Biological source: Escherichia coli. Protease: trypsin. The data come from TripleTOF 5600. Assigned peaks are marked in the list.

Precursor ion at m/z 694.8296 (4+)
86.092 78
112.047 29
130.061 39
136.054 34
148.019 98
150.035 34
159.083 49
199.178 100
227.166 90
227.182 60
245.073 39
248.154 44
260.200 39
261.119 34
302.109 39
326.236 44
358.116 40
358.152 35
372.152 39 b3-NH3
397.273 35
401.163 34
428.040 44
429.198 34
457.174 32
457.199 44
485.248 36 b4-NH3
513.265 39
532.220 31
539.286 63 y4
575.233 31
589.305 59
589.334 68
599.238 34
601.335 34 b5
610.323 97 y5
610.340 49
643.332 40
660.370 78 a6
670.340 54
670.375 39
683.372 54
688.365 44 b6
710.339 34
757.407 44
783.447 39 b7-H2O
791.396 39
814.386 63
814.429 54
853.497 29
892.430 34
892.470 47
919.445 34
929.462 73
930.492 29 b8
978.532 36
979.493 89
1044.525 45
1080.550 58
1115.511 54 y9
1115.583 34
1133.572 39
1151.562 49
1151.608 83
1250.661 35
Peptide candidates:
* QYPIVSIEDGLDESDWDGFAYQTK (fairly confident, 90%)
PTMs: none | Molecular formula: C125H178N28O44 | Theoretical neutral mass: 2775.2552 Da | Precursor error: +12.3 ppm | Matched intensity: 17% | Protein: Enolase (eno, P0A6Q1) | Organism: Escherichia coli